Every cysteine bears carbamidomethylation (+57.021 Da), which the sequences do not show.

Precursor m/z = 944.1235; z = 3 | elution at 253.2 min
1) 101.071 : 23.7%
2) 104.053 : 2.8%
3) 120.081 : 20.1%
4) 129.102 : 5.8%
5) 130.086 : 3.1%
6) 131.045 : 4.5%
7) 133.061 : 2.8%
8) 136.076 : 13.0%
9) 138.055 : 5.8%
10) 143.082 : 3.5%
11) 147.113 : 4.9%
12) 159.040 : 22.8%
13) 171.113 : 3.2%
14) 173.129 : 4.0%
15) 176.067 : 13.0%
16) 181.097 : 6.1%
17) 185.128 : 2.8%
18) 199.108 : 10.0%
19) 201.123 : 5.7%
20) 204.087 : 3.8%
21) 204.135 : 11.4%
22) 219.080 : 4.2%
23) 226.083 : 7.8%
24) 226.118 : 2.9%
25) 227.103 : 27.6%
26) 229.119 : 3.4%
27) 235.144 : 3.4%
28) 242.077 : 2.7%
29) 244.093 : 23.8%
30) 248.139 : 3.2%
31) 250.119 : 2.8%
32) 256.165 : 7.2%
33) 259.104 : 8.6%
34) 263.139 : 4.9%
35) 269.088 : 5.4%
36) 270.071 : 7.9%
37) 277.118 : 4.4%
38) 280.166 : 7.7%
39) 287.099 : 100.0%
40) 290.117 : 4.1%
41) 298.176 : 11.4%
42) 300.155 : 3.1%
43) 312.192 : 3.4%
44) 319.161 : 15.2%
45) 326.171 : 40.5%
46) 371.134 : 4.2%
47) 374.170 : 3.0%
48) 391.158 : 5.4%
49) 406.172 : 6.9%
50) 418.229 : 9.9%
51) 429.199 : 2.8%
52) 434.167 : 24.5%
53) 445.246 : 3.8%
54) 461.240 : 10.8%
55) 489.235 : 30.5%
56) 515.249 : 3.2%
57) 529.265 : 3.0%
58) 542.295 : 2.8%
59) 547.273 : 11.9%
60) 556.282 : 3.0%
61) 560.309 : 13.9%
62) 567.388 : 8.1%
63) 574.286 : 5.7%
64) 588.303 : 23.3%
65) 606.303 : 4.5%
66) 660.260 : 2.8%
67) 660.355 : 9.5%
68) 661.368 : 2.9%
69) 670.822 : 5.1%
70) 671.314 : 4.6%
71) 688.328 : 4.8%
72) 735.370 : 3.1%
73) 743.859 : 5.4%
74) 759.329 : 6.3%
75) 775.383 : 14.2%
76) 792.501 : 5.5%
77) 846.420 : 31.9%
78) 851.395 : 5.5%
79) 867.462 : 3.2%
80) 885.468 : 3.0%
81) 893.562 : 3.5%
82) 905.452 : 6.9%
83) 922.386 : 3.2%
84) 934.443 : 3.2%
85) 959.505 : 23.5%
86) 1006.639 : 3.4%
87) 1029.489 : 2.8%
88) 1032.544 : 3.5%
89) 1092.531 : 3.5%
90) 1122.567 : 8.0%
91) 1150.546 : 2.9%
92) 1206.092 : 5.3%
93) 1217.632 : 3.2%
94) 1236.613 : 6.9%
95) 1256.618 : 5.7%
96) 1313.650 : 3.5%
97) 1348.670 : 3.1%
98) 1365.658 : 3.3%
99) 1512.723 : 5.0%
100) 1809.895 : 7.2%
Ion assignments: 147.113 = y(1) +K, 204.135 = y(2) +G, 319.161 = y(3) +D, 418.229 = y(4) +V, 547.273 = y(5) +E, 660.355 = y(6) +I, 775.383 = y(7) +D, 846.420 = y(8) +A, 959.505 = y(9) +I, 1122.567 = y(10) +Y, 1236.613 = y(11) +N, 1365.658 = y(12) +E, 1512.723 = y(13) +F, 1809.895 = y(16) +PTV, 905.452 = y(16)^2+, 159.040 = b(1) +[Carbamyl]-D, 287.099 = b(2) +Q, 434.167 = b(3) +F, 660.260 = b(5) +PE, 759.329 = b(6) +V, 922.386 = b(7) +Y, 129.102 = y(1)-H2O, 130.086 = y(1)-NH3, 529.265 = y(5)-H2O, 269.088 = b(2)-H2O, 270.071 = b(2)-NH3, 131.045 = a(1), 259.104 = a(2), 406.172 = a(3), 171.113 = PT-CO internal, 173.129 = TV-CO internal, 181.097 = PT-H2O internal, 185.128 = IA internal, 199.108 = PT internal, 201.123 = TV internal, 226.083 = EN-H2O internal, 227.103 = PE internal, 229.119 = EV internal, 235.144 = VY-CO internal, 244.093 = EN internal, 263.139 = VY internal, 277.118 = FE internal, 280.166 = VPT-H2O internal, 298.176 = VPT internal, 300.155 = IAD internal, 326.171 = PEV internal, 374.170 = FPE internal, 391.158 = FEN internal, 429.199 = ADIE internal, 445.246 = PTVF internal, 461.240 = YVPT internal, 489.235 = PEVY internal, 574.286 = PTVFE internal, 588.303 = PEVYV internal, 688.328 = PTVFEN internal, 101.071 = imm. Q, 120.081 = imm. F, 136.076 = imm. Y
Sequence: [Carbamyl]-DQFPEVYVPTVFENYIADIEVDGK
Match confidence: very high
Calculated mass: 2829.3385 Da
Intensity explained: 79%
Protein: Rho-related GTP-binding protein RhoC (RHOC, P08134)
Protein's organism: Homo sapiens
Observed mass: 2829.349 Da
Order not shown by the fragments: P4-E5, P9-V11

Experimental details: Taxon: Homo sapiens. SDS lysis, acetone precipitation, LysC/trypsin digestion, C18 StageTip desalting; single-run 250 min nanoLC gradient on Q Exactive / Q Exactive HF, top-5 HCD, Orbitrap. Conditions of this sample: material: cell line; strain: KURAMOCHI. Enzyme: trypsin. Fragmentation by HCD.